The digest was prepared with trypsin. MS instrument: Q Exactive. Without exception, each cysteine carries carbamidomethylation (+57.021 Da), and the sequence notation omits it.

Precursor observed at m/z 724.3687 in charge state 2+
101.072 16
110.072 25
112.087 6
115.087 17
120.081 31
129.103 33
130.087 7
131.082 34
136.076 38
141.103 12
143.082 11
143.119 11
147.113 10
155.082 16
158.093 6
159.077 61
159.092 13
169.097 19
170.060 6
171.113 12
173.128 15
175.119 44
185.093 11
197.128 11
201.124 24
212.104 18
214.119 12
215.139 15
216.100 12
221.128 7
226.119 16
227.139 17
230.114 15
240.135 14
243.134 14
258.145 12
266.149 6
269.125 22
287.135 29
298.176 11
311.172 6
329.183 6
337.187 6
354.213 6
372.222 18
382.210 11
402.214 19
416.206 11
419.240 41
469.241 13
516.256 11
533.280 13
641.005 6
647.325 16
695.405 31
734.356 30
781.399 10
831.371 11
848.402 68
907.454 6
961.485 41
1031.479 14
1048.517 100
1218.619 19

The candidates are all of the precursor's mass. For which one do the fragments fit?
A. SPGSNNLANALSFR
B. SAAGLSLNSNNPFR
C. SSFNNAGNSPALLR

Answer: B (SAAGLSLNSNNPFR).

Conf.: secure, 99%
Peak identities: y1 (175.119), y3 (419.240), y4 (533.280), y5 (647.325), y6 (734.356), y7 (848.402), y8 (961.485), y9 (1048.517), y11 (1218.619), b2 (159.077), b3 (230.114), b4 (287.135), y1-NH3 (158.093), y3-NH3 (402.214), y4-NH3 (516.256), y7-NH3 (831.371), b3-H2O (212.104), b4-H2O (269.125), b5-H2O (382.210), b6-H2O (469.241), a2 (131.082), internal-AA-CO (115.087), internal-AA (143.082), internal-GL-CO (143.119), internal-GL (171.113), internal-LS-CO (173.128), internal-LS (201.124), internal-GLS-H2O (240.135), internal-GLS (258.145), internal-AGLS (329.183), Imm-R-NH3 (112.087), Imm-F (120.081)